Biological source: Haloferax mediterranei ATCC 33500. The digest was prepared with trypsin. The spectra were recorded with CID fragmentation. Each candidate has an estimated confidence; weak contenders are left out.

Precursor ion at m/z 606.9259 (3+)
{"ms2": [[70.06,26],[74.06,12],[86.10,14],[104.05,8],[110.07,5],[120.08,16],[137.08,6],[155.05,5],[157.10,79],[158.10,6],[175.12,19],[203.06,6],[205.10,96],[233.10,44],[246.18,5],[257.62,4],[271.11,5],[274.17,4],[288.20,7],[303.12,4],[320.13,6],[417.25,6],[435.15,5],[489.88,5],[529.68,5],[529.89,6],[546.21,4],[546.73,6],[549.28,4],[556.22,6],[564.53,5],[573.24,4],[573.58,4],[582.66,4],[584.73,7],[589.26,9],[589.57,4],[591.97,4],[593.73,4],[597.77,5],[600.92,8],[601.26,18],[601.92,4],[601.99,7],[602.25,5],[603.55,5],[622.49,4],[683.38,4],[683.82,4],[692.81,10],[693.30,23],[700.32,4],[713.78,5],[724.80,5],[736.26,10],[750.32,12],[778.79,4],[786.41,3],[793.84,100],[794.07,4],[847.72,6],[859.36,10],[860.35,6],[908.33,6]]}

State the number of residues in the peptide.
Length: 15 residues.

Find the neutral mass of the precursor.
1817.756 Da, calculated as (m/z − 1.00728) × 3.

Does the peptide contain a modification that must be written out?
No reportable modification.

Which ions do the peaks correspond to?
| m/z | ion |
|---|---|
| 175.12 | y1 +R |
| 288.20 | y2 +L |
| 417.25 | y3 +E |
| 549.28 | y8++ |
| 692.81 | y11++ +GDD |
| 750.32 | y12++ +D |
| 793.84 | y13++ +S |
| 859.36 | y14++ +M |
| 573.24 | y14+++ |
| 233.10 | b2 +TM |
| 320.13 | b3 +S |
| 435.15 | b4 +D |
| 597.77 | y9-H2O++ |
| 683.82 | y11-H2O++ |
| 74.06 | a1 |
| 205.10 | a2 |
| 600.92 | prec-H2O+++ |
| 601.26 | prec-NH3+++ |
| 86.10 | imm. L/I |
| 104.05 | imm. M |
| 120.08 | imm. F |

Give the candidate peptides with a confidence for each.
{"TMSDGDDRFDFDELR": "almost certain"}